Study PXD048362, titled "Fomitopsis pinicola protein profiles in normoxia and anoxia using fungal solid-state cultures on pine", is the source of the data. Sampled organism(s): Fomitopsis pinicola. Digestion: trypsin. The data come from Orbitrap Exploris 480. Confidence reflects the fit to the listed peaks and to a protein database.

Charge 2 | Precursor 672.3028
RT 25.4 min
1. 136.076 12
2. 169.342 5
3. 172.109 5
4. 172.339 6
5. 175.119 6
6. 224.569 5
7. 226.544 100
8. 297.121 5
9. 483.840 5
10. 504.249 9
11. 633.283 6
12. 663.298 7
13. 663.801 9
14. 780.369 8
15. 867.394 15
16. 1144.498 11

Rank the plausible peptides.
QAGGYSFEGSNAR
Probability correct: 99%

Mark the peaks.
mz,ion
136.076,Imm-Y
172.109,a2
175.119,y1
297.121,b4-NH3
504.249,y5
633.283,y6
663.298,p-H2O(2+)
663.801,p-NH3(2+)
780.369,y7
867.394,y8
1144.498,y11

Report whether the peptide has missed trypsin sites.
No site was missed.